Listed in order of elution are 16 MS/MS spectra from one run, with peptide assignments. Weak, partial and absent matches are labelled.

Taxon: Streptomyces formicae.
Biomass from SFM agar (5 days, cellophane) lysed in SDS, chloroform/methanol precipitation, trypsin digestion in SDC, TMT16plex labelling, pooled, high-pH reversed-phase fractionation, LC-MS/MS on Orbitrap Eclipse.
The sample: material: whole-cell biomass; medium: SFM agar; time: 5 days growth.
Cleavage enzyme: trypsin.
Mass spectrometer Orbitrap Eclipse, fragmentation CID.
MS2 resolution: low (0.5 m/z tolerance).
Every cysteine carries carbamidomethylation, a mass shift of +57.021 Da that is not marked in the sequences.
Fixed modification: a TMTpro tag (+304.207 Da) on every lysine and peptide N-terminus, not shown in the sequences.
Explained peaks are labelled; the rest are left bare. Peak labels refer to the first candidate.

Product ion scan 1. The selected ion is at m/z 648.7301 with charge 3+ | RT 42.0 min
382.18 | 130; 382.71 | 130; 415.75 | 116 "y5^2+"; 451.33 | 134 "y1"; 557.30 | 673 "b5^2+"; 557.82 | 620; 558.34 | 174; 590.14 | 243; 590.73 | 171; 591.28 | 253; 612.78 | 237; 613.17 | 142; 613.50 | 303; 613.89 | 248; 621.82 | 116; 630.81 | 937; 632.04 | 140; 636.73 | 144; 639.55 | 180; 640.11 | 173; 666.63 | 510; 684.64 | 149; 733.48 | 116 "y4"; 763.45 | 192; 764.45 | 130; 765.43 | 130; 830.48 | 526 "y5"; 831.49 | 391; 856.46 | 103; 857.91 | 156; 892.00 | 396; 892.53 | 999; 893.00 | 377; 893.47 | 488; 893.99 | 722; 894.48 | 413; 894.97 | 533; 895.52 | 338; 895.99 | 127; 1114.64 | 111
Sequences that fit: {"SSTTKPPNAK via the M+1 peak": "80%"}

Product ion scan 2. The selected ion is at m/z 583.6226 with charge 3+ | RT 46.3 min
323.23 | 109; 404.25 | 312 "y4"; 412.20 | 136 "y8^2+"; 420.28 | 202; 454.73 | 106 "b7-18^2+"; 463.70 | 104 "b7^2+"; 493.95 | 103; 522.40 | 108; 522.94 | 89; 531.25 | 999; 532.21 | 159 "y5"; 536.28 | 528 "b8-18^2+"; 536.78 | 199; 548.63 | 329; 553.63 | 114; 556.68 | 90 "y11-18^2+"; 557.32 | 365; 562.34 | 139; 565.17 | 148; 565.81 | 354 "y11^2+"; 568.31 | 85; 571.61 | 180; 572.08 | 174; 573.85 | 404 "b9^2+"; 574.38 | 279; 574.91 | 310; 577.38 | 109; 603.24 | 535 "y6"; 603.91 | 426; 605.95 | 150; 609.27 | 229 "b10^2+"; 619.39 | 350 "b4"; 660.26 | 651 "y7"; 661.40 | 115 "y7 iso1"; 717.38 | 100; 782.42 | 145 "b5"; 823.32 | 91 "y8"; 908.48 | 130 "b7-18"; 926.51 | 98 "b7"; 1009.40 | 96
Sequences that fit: {"GGTVYGSYGAQN[Deamidated]GGR": "90%"}
Taxon: Streptomyces formicae

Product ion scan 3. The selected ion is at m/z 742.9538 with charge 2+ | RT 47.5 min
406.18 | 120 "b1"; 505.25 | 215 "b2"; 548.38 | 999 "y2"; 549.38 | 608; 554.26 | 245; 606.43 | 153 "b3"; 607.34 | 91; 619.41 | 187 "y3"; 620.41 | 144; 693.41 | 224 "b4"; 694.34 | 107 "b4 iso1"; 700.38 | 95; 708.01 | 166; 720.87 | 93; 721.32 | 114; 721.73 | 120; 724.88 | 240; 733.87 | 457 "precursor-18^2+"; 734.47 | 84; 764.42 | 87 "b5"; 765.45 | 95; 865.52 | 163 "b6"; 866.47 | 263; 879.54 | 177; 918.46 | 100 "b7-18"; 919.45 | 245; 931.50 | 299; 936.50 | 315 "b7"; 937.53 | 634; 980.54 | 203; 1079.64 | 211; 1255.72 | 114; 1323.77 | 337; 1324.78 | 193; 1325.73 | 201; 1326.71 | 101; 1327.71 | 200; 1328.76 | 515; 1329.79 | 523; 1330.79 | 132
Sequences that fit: {"TVTSATAPK via the M+1 peak": "99%"}
Taxon: Streptomyces formicae

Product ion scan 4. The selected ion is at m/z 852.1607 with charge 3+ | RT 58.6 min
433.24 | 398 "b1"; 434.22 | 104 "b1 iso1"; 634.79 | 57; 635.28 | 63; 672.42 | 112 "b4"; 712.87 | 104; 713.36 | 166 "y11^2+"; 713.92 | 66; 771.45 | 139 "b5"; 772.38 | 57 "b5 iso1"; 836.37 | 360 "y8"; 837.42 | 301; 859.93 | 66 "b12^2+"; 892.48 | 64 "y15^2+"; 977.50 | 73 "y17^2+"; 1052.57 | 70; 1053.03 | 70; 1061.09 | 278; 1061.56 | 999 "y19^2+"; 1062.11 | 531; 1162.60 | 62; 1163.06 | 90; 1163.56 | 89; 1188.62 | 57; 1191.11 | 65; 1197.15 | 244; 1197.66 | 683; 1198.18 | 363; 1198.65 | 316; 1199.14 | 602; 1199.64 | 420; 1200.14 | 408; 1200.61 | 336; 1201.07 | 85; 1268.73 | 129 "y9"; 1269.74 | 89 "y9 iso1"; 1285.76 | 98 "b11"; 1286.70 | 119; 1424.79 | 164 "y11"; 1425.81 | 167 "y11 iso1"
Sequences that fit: {"QPAAVTGTVGVKPTYGGVSR via the M+1 peak": "90%"}
Taxon: Streptomyces formicae

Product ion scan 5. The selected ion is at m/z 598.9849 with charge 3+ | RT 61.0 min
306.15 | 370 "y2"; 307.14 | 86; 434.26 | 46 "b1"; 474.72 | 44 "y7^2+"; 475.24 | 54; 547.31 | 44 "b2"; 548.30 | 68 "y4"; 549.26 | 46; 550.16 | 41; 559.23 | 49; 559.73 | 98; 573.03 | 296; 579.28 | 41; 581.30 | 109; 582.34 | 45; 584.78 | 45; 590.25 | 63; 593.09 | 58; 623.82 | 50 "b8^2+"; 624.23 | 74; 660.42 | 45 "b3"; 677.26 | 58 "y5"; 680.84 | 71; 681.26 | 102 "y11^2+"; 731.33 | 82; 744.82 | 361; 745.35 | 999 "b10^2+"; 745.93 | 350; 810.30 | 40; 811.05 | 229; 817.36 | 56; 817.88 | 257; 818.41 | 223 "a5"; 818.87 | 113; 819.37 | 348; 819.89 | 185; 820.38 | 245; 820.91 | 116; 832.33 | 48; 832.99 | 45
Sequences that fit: {"ELIGERDELEMR via the M+1 peak": "99%"}
Taxon: Streptomyces formicae

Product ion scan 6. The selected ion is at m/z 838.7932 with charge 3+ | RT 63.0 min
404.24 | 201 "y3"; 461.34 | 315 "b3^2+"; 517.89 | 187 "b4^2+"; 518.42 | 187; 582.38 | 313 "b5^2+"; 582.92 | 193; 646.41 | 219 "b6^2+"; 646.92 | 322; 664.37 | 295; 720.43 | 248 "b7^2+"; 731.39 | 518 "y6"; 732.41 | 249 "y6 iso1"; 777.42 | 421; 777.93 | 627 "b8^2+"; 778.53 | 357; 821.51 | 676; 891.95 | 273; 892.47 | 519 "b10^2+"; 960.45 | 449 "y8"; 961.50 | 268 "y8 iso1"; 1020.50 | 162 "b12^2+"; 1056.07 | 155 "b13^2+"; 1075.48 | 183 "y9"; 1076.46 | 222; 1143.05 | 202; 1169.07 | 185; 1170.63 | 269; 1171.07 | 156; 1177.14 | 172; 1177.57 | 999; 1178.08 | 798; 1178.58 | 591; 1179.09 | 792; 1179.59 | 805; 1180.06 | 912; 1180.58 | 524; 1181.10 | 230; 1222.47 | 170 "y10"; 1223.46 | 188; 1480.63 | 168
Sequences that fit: {"KIAIEQFDNDQQAQTR via the M+1 peak": "60%", "KIAIEQ[Deamidated]FDNDQQAQTR": "35%"}
The extra dalton could be deamidation or an isotope peak.
Taxon: Streptomyces formicae

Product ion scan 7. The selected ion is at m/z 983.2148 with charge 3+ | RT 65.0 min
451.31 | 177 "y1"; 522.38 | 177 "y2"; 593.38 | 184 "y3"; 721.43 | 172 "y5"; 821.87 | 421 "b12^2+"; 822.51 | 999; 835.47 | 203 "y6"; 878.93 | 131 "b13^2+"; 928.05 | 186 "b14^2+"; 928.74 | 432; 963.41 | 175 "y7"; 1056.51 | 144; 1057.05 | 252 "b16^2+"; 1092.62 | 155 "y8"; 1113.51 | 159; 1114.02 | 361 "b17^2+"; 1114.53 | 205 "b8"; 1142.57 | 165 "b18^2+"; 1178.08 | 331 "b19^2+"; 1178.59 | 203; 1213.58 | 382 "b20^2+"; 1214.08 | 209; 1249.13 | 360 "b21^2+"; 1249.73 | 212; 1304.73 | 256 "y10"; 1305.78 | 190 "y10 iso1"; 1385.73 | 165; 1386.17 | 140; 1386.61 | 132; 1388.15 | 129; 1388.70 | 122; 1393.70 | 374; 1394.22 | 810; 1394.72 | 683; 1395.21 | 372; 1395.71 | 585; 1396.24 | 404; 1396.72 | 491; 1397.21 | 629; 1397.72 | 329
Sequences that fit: {"TVTVGVRPEHFDIVEQNGAAAK via the M+1 peak": "98%"}
Taxon: Streptomyces formicae

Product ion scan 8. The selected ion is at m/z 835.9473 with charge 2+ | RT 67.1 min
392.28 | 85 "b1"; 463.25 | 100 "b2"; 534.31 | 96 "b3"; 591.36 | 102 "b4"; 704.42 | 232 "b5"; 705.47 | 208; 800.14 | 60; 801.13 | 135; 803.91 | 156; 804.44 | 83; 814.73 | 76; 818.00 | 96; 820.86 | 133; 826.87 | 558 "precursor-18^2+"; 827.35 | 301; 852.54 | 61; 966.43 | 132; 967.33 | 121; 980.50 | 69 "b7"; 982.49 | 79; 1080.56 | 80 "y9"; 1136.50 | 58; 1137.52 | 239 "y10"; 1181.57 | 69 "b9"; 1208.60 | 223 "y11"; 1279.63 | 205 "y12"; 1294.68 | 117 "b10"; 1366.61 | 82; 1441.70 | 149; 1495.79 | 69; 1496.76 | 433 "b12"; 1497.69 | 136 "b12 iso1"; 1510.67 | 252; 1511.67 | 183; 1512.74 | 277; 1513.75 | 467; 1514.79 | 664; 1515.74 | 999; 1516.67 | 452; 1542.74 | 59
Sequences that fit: {"SAAGIFQ[Deamidated]SNLSDR": "70%", "SAAGIFQSN[Deamidated]LSDR": "10%"}

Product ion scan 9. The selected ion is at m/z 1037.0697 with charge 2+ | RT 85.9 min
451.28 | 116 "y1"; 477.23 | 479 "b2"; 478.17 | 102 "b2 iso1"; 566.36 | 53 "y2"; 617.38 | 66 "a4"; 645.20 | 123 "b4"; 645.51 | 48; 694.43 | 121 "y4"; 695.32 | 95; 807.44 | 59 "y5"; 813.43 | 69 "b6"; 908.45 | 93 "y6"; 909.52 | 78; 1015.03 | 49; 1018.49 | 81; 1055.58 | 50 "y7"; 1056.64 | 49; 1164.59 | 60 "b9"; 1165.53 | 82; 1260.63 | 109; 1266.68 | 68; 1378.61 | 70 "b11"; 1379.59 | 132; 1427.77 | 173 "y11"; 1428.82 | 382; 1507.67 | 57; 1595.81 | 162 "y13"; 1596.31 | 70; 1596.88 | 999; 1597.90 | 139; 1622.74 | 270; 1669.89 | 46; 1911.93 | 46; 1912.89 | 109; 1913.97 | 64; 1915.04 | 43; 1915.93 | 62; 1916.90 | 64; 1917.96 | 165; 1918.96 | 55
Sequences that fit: {"GDPAPAGFFTLGADK via the M+1 peak": "99%"}
Taxon: Streptomyces formicae

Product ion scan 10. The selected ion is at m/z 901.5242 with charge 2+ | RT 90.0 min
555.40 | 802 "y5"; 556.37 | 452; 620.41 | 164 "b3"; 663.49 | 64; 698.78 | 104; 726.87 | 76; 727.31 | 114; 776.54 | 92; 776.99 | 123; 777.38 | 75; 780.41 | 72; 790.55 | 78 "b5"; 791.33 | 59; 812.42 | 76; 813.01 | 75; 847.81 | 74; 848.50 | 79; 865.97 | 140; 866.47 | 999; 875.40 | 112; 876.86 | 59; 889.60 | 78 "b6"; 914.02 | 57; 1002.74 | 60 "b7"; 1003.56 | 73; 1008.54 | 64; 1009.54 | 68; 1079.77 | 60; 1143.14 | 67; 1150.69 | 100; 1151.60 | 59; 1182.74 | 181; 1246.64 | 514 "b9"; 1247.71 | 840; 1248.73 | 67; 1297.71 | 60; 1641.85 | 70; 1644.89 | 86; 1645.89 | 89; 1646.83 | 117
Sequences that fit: {"SLDVAVLEDPAVLR via the M+1 peak": "50%"}

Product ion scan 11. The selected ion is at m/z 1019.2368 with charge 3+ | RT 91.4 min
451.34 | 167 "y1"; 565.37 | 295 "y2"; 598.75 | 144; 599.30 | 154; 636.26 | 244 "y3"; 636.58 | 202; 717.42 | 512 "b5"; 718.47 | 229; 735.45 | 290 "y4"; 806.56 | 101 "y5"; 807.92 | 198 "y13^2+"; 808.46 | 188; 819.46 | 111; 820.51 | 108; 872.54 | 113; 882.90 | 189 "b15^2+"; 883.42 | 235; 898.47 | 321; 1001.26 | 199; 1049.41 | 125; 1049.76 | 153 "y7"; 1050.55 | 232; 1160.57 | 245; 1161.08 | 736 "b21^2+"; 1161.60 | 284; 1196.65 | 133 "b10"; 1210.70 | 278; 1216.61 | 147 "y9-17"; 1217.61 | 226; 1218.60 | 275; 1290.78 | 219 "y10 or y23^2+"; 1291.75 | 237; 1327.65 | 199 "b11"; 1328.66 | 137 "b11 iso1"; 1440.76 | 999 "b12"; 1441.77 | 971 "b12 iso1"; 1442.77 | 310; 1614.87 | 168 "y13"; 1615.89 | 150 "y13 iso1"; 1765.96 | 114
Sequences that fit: {"VAGGQPPDVAMLPQVGAIDQAVANK via the M+1 peak": "85%"}
Taxon: Streptomyces formicae

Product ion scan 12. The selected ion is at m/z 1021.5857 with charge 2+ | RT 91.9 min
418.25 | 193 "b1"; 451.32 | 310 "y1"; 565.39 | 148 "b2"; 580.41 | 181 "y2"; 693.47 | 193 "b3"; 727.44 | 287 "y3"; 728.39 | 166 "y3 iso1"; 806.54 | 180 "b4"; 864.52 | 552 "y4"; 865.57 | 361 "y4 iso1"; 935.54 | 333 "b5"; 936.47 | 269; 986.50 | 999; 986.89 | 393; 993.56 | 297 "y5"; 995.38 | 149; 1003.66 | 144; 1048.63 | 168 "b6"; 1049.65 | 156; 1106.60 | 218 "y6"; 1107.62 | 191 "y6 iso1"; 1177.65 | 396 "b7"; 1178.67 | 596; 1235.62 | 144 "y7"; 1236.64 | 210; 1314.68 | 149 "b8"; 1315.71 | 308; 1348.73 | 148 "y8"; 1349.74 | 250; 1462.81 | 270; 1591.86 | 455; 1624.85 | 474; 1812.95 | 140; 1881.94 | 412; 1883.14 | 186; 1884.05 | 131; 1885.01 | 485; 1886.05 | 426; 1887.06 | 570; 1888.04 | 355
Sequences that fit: {"LFQLELEHFEK via the M+1 peak": "99%"}
Taxon: Streptomyces formicae

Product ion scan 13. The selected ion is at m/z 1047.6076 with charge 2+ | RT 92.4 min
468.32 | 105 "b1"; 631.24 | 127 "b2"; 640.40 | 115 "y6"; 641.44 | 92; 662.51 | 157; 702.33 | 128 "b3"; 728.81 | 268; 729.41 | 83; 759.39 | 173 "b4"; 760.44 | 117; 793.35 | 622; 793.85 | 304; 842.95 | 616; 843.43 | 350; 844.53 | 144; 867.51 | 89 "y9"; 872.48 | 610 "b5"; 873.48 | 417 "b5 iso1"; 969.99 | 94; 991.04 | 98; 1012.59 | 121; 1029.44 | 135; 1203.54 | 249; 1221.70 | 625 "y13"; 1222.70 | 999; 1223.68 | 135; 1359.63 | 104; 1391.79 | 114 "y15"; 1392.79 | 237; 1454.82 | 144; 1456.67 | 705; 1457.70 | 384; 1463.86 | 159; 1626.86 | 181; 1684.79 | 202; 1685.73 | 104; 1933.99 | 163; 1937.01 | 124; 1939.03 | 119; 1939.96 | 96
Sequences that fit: {"YYAGLPGTVAGVPALIAR via the M+1 peak": "90%"}
Taxon: Streptomyces formicae

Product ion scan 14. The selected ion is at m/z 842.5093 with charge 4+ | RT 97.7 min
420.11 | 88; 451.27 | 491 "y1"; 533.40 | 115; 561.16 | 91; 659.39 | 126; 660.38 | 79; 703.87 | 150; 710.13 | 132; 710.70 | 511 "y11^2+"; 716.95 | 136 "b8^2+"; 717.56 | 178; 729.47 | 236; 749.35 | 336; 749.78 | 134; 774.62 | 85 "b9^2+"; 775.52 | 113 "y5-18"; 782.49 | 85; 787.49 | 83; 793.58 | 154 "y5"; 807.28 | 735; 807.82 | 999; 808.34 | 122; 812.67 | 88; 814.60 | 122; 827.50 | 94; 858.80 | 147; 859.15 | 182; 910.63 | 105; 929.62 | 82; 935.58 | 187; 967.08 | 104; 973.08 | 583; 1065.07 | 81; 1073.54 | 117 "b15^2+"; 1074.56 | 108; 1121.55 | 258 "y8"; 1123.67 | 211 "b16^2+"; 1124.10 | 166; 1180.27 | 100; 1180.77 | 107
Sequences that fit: {"KLVEAGLIDPSLTTVVLNTGDGLK via the M+1 peak": "80%"}

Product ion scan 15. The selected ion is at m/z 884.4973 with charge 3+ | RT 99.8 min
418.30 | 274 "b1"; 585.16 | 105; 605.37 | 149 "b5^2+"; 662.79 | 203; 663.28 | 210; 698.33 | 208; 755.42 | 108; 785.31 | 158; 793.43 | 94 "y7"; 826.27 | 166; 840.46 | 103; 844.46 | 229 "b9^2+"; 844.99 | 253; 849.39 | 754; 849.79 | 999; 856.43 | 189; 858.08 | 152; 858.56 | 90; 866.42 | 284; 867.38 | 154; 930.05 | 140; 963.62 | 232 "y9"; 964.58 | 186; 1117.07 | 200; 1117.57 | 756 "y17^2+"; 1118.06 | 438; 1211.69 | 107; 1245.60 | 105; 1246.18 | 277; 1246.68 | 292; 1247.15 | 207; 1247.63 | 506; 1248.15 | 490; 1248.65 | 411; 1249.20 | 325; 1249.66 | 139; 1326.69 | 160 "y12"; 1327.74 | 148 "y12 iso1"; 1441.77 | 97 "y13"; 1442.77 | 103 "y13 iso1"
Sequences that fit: {"LPFKDDTFDAVTISFGLR via the M+1 peak": "90%"}
Taxon: Streptomyces formicae

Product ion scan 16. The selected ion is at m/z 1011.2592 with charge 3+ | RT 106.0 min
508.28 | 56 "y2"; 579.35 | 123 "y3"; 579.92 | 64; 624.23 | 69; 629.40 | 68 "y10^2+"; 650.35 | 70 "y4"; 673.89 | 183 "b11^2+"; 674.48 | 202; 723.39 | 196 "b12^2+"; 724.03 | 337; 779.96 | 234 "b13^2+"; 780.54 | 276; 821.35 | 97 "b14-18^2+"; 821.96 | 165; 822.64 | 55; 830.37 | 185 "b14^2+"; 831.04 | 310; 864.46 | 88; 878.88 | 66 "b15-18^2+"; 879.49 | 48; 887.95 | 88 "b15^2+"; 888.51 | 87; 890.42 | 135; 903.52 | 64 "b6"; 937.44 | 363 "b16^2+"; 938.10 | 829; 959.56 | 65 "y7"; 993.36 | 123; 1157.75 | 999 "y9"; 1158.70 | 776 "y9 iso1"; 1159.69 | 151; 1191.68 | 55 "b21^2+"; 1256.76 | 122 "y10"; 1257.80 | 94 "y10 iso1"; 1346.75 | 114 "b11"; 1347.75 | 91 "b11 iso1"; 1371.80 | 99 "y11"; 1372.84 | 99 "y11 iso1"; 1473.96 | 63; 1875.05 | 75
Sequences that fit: {"ATEILASAEGVVLTDVPTPLVAAGK via the M+1 peak": "90%"}
Taxon: Streptomyces formicae